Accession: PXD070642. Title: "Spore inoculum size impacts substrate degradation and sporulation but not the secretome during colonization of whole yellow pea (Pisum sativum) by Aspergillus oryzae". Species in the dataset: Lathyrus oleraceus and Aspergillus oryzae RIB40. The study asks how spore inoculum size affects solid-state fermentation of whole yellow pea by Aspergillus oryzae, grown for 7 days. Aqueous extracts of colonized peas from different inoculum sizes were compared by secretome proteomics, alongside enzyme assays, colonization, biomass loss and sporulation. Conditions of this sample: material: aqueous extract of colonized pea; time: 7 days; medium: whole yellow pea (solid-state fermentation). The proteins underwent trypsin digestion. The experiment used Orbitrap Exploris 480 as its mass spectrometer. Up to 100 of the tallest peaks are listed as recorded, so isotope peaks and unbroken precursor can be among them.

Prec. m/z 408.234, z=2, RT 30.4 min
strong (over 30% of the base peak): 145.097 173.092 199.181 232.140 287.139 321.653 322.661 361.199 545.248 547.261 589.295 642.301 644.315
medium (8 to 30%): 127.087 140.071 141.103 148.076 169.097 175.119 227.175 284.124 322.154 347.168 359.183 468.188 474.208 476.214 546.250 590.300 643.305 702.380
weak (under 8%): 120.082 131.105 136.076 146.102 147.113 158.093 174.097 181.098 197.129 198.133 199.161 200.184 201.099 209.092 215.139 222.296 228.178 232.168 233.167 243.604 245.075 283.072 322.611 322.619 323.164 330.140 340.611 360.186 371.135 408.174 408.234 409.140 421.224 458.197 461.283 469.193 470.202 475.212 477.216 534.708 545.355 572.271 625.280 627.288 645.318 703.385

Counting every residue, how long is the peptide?
7 residues in total.

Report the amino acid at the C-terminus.
That is arginine (R).

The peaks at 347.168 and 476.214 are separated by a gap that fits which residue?
With a residue mass of 129.043, glutamate (E) matches the gap of 129.046.

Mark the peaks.
* 175.12 = y1
* 232.14 = y2
* 347.17 = y3
* 476.21 = y4
* 589.30 = y5
* 702.38 = y6
* 227.18 = b2
* 158.09 = y1-NH3
* 330.14 = y3-NH3
* 458.20 = y4-H2O
* 572.27 = y5-NH3
* 199.18 = a2
* 408.23 = p^2
* 200.18 = a2 M+1
* 228.18 = b2 M+1
* 477.22 = y4 M+1
* 590.30 = y5 M+1
* 703.39 = y6 M+1

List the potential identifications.
IIIEDGR
Probability: 99%

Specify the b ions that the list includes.
b2.

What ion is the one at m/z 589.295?
The ion at m/z 589.295 is y5, corresponding to the last 5 residues (IEDGR), charge 1+.